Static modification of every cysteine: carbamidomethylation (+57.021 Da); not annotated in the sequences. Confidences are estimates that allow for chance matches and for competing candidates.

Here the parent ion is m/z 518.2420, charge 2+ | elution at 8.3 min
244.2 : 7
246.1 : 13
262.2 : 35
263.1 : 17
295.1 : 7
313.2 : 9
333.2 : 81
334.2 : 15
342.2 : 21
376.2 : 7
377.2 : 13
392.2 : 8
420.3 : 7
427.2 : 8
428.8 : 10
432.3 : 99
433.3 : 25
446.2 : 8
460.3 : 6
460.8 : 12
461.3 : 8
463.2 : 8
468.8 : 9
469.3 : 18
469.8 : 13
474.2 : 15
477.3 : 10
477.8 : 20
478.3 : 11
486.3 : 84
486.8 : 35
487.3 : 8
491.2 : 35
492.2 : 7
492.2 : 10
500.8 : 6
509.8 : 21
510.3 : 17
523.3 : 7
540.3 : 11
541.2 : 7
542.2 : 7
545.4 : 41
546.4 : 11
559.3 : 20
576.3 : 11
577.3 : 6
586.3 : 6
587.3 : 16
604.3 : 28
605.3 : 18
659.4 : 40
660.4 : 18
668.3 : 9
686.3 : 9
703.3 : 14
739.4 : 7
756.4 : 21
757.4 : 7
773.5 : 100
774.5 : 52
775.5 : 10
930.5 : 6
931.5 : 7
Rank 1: DM[+15.9949]NNIVADK, probability 99%
Modified residues: oxidation on M2
Chemical formula: C41H70N12O17S
Mass error: -0.8 ppm
Bonds covered: 7 of 8
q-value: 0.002
Protein: Endopolyphosphatase (PPN1, Q04119)
Species: Saccharomyces cerevisiae
Measured neutral mass: 1034.469 Da
Peptide ends: one end was not made by the enzyme
Peak labels: y2-H2O 244.2; y2 262.2; b2 263.1; y3 333.2; b3 377.2; y4 432.3; y4 isotope 433.3; y8++ 460.8; a4 463.2; b4-NH3 474.2; b4 491.2; b4 isotope 492.2; y5 545.4; y5 isotope 546.4; a5 576.3; b5-H2O 586.3; b5-NH3 587.3; b5 604.3; y6 659.4; y6 isotope 660.4; b6-NH3 686.3; b6 703.3; y7-NH3 or b7-H2O 756.4; y7 773.5

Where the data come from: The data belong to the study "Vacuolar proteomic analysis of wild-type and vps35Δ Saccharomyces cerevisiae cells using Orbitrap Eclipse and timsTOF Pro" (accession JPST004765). Source organism: Saccharomyces cerevisiae. Experimental condition: strain: BY4741; material: isolated vacuoles; genotype: wild type; time: stationary phase. Digestion enzyme: trypsin. Fragment tolerance: 0.5 m/z.